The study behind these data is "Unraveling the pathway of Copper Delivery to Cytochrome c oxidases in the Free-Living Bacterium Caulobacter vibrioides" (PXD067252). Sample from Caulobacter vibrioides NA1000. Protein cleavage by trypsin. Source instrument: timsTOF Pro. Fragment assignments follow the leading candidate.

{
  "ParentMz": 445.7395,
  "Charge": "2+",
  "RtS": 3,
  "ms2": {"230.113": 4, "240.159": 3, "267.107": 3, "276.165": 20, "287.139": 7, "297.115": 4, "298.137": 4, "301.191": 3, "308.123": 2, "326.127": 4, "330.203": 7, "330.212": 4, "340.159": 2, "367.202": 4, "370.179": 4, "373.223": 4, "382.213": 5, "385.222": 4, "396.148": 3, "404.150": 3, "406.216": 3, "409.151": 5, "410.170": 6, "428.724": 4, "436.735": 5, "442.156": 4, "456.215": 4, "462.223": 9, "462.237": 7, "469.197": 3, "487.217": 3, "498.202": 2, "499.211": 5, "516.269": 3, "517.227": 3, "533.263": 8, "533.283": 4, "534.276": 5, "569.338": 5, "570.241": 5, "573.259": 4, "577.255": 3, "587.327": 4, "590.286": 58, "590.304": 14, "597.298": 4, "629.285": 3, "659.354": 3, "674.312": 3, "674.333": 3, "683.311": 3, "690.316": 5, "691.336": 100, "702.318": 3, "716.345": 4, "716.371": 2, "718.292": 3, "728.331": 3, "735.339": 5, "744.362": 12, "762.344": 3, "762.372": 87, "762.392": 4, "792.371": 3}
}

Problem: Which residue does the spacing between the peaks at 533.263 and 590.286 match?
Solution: Difference 57.023, in line with glycine (G) (residue mass 57.021).

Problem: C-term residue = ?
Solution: Arginine [R].

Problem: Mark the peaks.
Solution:
m/z 276.165: y2 +TR
m/z 462.237: y4 +GE
m/z 533.263: y5 +A
m/z 590.286: y6 +G
m/z 691.336: y7 +T
m/z 762.372: y8 +A
m/z 301.191: b3 +KAT
m/z 716.345: b8
m/z 573.259: y6-NH3
m/z 287.139: y6-NH3(2+)
m/z 674.312: y7-NH3
m/z 744.362: y8-H2O
m/z 597.298: b7-H2O
m/z 436.735: precursor-H2O(2+)
m/z 230.113: ATG internal

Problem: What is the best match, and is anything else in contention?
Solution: KATGAGETR
Confidence in the match: very strong

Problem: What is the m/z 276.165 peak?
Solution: The annotation at m/z 276.165 is y2, which stands for the last 2 residues (TR), charge 1+.